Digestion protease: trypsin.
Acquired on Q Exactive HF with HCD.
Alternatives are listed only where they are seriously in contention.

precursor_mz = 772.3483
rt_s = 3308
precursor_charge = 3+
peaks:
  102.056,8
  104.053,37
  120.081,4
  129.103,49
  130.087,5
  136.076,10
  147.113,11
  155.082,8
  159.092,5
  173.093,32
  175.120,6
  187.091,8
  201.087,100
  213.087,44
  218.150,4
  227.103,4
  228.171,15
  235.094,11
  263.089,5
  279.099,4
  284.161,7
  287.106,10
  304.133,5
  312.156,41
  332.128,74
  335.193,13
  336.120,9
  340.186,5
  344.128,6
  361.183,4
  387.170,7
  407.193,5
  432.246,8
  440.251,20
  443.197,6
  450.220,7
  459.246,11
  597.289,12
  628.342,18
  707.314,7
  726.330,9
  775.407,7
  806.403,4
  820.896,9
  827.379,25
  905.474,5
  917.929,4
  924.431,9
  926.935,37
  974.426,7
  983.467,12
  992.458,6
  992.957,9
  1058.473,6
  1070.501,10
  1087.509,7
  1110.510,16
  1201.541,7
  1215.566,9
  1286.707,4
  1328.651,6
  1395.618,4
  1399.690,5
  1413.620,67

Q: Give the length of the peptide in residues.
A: It has 21 residues.

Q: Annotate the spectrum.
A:
147.113 → y1
335.193 → y3
450.220 → y4
597.289 → y5
726.330 → y6
827.379 → y7
983.467 → y9
1070.501 → y10
1201.541 → y11
1413.620 → y13
707.314 → y13^2
820.896 → y15^2
926.935 → y17^2
992.458 → y18^2
201.087 → b2
332.128 → b3
129.103 → y1-H2O
130.087 → y1-NH3
159.092 → y3-H2O^2
1395.618 → y13-H2O
917.929 → y17-H2O^2
443.197 → b8-NH3^2
173.093 → a2
304.133 → a3
213.087 → int(PD)
228.171 → int(VK)
235.094 → int(MM-CO)
263.089 → int(MM)
312.156 → int(PDV)
344.128 → int(MPD)
440.251 → int(PDVK)
102.056 → imm(E)
104.053 → imm(M)
120.081 → imm(F)
992.957 → y18^2 iso1

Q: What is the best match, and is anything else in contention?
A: AEMMPDVKPDMSGVTQ(+0.98)FDSTK
Confidence: 0.99

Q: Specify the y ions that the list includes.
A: y1, y3, y4, y5, y6, y7, y9, y10, y11, y13, y15, y17 and y18.

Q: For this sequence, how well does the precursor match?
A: Compared with the calculated m/z (772.3462), the error amounts to +2.7 ppm.